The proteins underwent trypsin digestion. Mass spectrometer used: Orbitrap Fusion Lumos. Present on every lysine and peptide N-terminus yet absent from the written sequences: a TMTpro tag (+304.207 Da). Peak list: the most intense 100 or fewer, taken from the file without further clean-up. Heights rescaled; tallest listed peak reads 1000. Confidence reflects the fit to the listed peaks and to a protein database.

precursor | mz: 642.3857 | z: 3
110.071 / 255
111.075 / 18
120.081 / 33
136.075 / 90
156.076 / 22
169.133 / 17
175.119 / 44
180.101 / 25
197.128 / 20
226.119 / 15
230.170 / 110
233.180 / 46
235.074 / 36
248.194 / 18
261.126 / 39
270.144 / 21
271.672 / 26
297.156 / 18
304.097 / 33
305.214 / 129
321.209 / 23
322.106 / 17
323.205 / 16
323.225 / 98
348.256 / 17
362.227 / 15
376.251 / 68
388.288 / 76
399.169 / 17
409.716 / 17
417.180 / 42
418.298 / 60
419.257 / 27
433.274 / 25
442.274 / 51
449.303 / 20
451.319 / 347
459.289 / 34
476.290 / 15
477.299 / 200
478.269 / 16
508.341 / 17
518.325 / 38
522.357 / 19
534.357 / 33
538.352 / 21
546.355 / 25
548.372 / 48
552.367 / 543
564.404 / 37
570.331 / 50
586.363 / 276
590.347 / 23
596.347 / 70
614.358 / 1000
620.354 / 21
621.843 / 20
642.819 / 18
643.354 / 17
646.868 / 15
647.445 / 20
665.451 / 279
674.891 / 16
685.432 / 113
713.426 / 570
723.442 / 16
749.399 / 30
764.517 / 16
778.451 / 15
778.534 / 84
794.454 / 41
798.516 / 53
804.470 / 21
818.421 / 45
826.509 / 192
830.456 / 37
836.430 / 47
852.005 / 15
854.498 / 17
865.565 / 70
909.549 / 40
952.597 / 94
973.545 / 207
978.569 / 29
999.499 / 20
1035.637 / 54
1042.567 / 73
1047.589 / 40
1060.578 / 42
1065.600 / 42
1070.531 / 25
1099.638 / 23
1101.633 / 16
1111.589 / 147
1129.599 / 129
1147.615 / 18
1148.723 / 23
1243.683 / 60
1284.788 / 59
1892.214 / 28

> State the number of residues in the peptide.
12 residues.

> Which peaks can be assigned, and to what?
y(1) +K at 451.32, y(2) +T at 552.37, y(3) +I at 665.45, y(4) +L at 778.53, y(5) +S at 865.57, y(6) +S at 952.60, y(7) +M[Oxidation] at 1099.64, b(1) +A at 376.25, b(2) +T at 477.30, b(3) +H at 614.36, b(4) +V at 713.43, b(5) +I at 826.51, b(6) +M[Oxidation] at 973.55, b(7) +S at 1060.58, b(8) +S at 1147.62, y(2)-H2O at 534.36, y(3)-H2O at 647.45, y(7)-CH4SO at 1035.64, y(8)-CH4SO at 1148.72, b(2)-H2O at 459.29, b(3)-H2O at 596.35, b(6)-CH4SO at 909.55, b(6)-H2O²⁺ at 478.27, b(7)-H2O at 1042.57, b(8)-H2O at 1129.60, b(9)-H2O²⁺ at 621.84, a(1) at 348.26, a(2) at 449.30, a(3) at 586.36, a(4) at 685.43, a(5) at 798.52, int M[Oxidation]S at 235.07, int IM[Oxidation] at 261.13, int M[Oxidation]SS-H2O at 304.10, int M[Oxidation]SS at 322.11, immonium H at 110.07, whole tag at 305.21, immonium H+i at 111.08

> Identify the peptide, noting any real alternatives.
1. ATHVIM[Oxidation]SSLITK - 99%

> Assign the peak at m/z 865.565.
m/z 865.565 is identified as y(5), representing the last 5 residues (SLITK), charge 1+.

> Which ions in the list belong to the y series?
y1, y2, y3, y4, y5, y6 and y7.